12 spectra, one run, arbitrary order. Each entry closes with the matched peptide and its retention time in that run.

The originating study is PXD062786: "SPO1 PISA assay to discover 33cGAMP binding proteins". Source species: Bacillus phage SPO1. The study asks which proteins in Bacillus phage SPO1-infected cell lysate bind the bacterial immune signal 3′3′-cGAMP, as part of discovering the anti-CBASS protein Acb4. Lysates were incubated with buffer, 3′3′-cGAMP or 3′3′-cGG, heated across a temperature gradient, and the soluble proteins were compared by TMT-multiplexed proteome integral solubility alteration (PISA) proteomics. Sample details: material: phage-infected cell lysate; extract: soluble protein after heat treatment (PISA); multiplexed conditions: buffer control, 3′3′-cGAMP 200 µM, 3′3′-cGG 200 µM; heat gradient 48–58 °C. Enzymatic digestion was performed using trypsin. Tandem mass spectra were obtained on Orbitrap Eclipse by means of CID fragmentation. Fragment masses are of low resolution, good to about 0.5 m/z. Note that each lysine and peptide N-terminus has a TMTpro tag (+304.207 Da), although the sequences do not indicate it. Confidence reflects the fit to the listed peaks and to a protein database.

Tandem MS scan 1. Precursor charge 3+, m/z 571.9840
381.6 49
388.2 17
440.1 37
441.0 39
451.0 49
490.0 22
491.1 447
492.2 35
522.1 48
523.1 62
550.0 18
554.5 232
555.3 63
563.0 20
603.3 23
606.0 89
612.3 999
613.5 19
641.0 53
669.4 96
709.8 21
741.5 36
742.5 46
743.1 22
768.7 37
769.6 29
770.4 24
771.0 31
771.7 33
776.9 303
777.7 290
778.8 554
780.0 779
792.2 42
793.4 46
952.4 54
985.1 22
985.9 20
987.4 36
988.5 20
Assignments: 451.0 y1, 522.1 y2, 669.4 y3, 952.4 y6, 554.5 y7^2, 612.3 y8^2, 491.1 b2, 606.0 b3, 381.6 b4^2, 523.1 b7^2, 492.2 b2 isotope
Peptide matches:
1) ADDRPGEFAK: 99%
Elution time: 56.3 minutes

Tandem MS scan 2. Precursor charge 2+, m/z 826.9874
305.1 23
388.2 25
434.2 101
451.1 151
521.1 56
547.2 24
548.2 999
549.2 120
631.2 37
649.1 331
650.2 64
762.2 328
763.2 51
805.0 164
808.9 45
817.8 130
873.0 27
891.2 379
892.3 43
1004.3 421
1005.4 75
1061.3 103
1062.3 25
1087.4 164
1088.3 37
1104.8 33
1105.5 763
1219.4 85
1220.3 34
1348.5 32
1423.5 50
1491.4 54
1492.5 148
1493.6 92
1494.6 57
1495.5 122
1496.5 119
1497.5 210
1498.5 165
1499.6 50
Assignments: 451.1 y1, 548.2 y2, 1219.4 y8, 521.1 b2, 1105.5 b7, 1087.4 b7-H2O, 434.2 b1 or y1-NH3, 649.1 y3 or b3, 762.2 y4 or b4, 891.2 y5 or b5, 1004.3 y6 or b6, 817.8 precursor-H2O^2, 549.2 y2 isotope, 1220.3 y8 isotope
Peptide matches:
1) ESQLELTPK: 99%
Elution time: 97.1 minutes

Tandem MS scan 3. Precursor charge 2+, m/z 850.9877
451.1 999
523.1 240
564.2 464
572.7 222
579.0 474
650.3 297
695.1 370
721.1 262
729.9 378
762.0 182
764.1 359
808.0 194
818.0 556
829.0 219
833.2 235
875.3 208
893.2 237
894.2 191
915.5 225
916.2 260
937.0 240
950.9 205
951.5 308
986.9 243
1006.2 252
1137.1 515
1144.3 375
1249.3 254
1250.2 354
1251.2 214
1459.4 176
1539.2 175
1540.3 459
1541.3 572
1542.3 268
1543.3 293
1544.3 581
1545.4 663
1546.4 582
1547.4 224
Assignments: 451.1 y1, 564.2 y2, 764.1 y4, 893.2 y5, 1006.2 y6, 1249.3 y8, 695.1 b3, 808.0 b4, 937.0 b5, 1137.1 b7, 1250.2 b8, 1251.2 b8 isotope
Peptide matches:
1) FNEIEAELK: 99%
Elution time: 151.5 minutes

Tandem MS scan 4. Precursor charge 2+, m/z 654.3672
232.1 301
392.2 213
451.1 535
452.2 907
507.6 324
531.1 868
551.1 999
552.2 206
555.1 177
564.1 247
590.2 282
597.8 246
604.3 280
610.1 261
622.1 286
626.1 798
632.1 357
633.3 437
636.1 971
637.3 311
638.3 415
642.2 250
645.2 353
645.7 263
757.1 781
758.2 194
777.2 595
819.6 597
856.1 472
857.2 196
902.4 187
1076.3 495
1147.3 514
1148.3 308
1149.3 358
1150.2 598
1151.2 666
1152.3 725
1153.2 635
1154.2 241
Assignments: 232.1 y2, 531.1 y5, 757.1 y7, 856.1 y8, 452.2 b1, 551.1 b2, 777.2 b4, 1076.3 b7, 642.2 y6-H2O, 645.2 precursor-H2O^2, 552.2 b2 isotope, 758.2 y7 isotope, 857.2 y8 isotope
Peptide matches:
1) FVPEGIEGR: 95%
Elution time: 97.5 minutes

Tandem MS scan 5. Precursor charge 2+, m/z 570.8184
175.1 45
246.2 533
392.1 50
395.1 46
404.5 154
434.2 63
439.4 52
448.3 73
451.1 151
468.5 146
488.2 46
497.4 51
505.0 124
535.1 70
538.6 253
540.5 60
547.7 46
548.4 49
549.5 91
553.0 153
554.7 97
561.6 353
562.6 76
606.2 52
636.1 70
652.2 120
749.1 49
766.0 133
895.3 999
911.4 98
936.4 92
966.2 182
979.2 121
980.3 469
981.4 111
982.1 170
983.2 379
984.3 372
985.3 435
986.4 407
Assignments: 175.1 y1, 246.2 y2, 636.1 y5, 392.1 b1, 505.0 b2, 652.2 b3, 895.3 b5, 966.2 b6, 561.6 precursor-H2O^2
Peptide matches:
1) SIFNEAR: 99%
Elution time: 68.4 minutes

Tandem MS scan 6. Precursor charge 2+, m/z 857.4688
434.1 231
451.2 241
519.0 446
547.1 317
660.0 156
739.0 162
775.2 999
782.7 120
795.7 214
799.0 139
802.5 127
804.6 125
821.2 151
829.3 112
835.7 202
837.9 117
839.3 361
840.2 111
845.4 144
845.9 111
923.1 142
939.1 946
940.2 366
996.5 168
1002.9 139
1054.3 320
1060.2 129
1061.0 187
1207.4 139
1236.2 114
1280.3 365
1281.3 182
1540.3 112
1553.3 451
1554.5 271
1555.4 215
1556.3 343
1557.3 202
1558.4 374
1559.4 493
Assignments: 739.0 y6, 939.1 y8, 1054.3 y9, 1280.3 y11, 434.1 b1, 547.1 b2, 660.0 b3, 775.2 b4, 519.0 a2, 940.2 y8 isotope, 1281.3 y11 isotope
Peptide matches:
1) ELIDSLSLSYNR: 98%
Elution time: 150.3 minutes

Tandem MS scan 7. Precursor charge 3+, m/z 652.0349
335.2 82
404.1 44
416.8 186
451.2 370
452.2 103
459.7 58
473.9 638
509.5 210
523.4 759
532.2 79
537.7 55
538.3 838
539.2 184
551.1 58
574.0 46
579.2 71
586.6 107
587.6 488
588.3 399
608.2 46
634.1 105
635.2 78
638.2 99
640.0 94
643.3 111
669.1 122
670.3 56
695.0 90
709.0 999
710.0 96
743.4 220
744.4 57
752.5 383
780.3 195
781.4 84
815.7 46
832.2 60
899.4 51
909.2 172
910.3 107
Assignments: 451.2 y1, 538.3 y2, 780.3 y4, 909.2 y5, 404.1 b1, 532.2 b2, 669.1 b3, 335.2 b3^2, 832.2 b4, 416.8 b4^2, 473.9 b5^2, 523.4 b6^2, 587.6 b7^2, 709.0 b9^2, 752.5 b10^2, 743.4 b10-H2O^2, 643.3 y8^2 or b8-H2O^2, 452.2 y1 isotope, 539.2 y2 isotope, 670.3 b3 isotope, 781.4 y4 isotope, 910.3 y5 isotope
Peptide matches:
1) VQHYNVEEISK: 99%
Elution time: 81.3 minutes

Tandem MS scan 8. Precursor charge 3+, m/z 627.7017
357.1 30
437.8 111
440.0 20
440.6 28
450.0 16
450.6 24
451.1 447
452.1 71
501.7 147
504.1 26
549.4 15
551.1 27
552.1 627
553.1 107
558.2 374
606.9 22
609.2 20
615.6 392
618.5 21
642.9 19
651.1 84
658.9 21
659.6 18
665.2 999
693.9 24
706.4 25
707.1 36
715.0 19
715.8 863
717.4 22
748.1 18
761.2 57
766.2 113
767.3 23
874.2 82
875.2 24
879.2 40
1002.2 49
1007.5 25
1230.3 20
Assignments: 451.1 y1, 552.1 y2, 651.1 y3, 766.2 y4, 879.2 y5, 440.6 y5^2, 1007.5 y6, 504.1 y6^2, 761.2 b4, 874.2 b5, 437.8 b5^2, 1002.2 b6, 501.7 b6^2, 558.2 b7^2, 615.6 b8^2, 665.2 b9^2, 715.8 b10^2, 452.1 y1 isotope, 553.1 y2 isotope, 767.3 y4 isotope, 875.2 b5 isotope
Peptide matches:
1) DINNIQIDVTK: 99%
Elution time: 128.4 minutes

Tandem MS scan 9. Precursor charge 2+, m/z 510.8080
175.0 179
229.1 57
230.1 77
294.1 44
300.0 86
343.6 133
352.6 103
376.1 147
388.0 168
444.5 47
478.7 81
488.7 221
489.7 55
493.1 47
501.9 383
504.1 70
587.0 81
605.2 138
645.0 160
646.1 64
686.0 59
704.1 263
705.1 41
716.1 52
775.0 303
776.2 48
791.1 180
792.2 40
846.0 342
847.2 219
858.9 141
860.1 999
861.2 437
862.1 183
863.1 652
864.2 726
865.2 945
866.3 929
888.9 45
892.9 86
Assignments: 175.0 y1, 645.0 y6, 376.1 b1, 504.1 b2, 605.2 b3, 704.1 b4, 775.0 b5, 229.1 y2-NH3, 300.0 y3-NH3, 587.0 b3-H2O, 686.0 b4-H2O, 501.9 precursor-H2O^2, 646.1 y6 isotope, 705.1 b4 isotope, 776.2 b5 isotope
Peptide matches:
1) AQTVAAR: 99%
Elution time: 13.3 minutes

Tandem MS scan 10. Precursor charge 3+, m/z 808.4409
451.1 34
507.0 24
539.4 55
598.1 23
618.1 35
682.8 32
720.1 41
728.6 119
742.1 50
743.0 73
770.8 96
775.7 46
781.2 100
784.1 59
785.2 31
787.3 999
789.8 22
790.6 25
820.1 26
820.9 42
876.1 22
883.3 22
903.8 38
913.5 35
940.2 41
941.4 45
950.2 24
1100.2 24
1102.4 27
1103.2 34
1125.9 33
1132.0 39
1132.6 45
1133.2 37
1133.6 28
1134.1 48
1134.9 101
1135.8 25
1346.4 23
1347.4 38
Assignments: 451.1 y1, 598.1 y2, 784.1 y4, 883.3 y5, 940.2 y6, 682.8 y10^2, 789.8 y12^2, 618.1 b3, 742.1 b12^2, 770.8 b13^2, 913.5 b16^2, 781.2 y12-NH3^2 or y12-H2O^2, 785.2 y4 isotope
Peptide matches:
1) AIELGGTITGEHGVGEM[Oxidation]K: 99%
Elution time: 112.3 minutes

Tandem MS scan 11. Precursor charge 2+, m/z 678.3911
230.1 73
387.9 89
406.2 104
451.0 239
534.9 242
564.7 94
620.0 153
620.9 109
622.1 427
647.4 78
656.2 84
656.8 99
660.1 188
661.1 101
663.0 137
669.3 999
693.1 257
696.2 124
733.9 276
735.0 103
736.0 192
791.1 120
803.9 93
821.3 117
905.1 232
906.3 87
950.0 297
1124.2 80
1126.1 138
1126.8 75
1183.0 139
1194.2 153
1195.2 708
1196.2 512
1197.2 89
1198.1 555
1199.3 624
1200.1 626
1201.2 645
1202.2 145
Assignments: 451.0 y1, 622.1 y3, 693.1 y4, 821.3 y5, 534.9 b2, 663.0 b3, 791.1 b5, 905.1 b6, 669.3 precursor-H2O^2, 906.3 b6 isotope
Peptide matches:
1) TEQAGNK: 99%
Elution time: 18.7 minutes

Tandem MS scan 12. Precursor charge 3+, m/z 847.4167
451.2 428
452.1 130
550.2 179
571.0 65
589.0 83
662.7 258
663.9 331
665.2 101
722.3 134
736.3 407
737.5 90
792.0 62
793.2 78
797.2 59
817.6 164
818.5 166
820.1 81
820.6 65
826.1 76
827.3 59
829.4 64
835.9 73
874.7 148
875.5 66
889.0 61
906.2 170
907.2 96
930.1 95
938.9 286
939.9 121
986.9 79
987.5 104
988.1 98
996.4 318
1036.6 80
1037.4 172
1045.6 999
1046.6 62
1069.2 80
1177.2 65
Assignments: 451.2 y1, 550.2 y2, 663.9 y3, 906.2 y5, 1069.2 y6, 797.2 y10^2, 571.0 b2, 1177.2 b7, 589.0 b7^2, 662.7 b8^2, 736.3 b9^2, 817.6 b10^2, 874.7 b11^2, 938.9 b12^2, 996.4 b13^2, 1045.6 b14^2, 986.9 b13-H2O^2, 452.1 y1 isotope, 907.2 y5 isotope
Peptide matches:
1) HEDDFTQM[Oxidation]FYNQNVK: 99%
Elution time: 104.5 minutes